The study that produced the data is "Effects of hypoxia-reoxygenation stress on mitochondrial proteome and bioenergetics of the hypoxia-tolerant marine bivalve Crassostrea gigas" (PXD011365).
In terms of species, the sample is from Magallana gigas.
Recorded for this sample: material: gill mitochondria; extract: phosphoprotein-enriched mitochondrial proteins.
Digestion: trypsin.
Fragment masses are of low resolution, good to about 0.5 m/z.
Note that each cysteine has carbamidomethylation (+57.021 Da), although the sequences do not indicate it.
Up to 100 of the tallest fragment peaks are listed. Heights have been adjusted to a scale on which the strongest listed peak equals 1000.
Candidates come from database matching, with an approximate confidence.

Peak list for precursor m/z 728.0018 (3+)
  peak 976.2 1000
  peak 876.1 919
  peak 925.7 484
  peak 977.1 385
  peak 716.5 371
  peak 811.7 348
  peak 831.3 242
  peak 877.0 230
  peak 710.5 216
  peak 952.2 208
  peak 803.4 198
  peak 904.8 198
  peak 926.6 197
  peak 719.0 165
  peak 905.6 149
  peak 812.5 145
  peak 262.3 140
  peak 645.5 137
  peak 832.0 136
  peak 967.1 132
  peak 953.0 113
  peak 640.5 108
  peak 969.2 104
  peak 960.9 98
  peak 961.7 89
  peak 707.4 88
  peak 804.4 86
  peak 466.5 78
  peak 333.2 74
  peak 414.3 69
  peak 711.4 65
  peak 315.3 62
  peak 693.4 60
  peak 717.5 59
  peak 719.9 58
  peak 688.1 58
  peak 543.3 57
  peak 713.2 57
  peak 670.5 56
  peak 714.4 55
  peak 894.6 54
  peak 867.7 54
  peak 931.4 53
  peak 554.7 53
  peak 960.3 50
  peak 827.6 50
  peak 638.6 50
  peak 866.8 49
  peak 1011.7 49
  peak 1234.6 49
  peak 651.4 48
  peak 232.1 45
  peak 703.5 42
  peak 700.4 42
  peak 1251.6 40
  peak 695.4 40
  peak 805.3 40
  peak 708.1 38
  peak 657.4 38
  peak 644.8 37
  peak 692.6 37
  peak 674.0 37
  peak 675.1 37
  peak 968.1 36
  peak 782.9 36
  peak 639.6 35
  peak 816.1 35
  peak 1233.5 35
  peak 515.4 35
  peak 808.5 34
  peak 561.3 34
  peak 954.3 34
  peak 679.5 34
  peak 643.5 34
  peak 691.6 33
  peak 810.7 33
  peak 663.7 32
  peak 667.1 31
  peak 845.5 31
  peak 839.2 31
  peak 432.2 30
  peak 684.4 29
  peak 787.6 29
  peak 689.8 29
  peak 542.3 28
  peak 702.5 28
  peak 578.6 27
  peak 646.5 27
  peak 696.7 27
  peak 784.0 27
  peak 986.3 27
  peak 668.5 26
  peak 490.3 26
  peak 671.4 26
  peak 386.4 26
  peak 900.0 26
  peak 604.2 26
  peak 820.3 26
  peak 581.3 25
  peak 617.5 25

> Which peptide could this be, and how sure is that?
1) CATVECSVNMVKPTDIDSR 99%

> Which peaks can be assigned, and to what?
262.3	y2
490.3	y4
803.4	y7
931.4	y8
581.3	y10^2+
811.7	y14^2+
876.1	y15^2+
925.7	y16^2+
976.2	y17^2+
232.1	b2
333.2	b3
432.2	b4
561.3	b5
1251.6	b11
960.9	b17^2+
967.1	y17-18^2+
952.2	b17-18^2+
804.4	y7 isotope

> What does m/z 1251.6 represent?
Assignment for m/z 1251.6: b11, i.e. the first 11 residues (CATVECSVNMV), charge 1+.

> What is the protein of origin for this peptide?
Uncharacterized protein (A0A8W8M7A8), residues 1853 to 1871; the same sequence is also encoded elsewhere (other genes: 1).

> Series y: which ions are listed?
y2, y4, y7, y8, y10, y14, y15, y16 and y17.